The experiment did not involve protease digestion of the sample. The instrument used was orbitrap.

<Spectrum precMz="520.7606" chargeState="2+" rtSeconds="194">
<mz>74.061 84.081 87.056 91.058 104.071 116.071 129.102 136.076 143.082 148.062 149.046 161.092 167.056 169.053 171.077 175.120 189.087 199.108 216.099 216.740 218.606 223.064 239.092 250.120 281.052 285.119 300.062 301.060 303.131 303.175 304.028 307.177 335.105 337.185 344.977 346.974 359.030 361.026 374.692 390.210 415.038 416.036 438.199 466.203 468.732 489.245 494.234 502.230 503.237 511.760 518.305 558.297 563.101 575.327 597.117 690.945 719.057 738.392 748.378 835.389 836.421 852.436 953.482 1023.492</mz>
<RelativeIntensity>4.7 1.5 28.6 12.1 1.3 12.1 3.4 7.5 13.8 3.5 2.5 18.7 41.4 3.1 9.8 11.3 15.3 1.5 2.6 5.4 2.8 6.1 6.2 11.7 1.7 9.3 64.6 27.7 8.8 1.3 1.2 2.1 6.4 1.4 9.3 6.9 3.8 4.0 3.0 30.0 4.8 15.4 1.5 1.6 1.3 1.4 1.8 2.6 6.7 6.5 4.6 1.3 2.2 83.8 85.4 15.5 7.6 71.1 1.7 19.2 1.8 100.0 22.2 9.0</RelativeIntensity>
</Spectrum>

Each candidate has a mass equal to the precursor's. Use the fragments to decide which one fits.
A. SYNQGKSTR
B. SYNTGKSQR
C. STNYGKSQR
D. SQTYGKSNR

C, sequence STNYGKSQR. The b and y ion matches total 2 for A, 6 for B, 10 for C and 3 for D.

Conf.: almost certain
Matched peaks: 175.120 y1 +R | 303.175 y2 +Q | 390.210 y3 +S | 518.305 y4 +K | 575.327 y5 +G | 738.392 y6 +Y | 852.436 y7 +N | 953.482 y8 +T | 189.087 b2 +ST | 303.131 b3 +N | 558.297 y5-17 | 468.732 y8-17^2 | 171.077 b2-18 | 285.119 b3-18 | 161.092 a2 | 511.760 precursor-18^2 | 216.099 internal-TN | 74.061 Imm-T | 84.081 Imm-K-17 | 87.056 Imm-N | 136.076 Imm-Y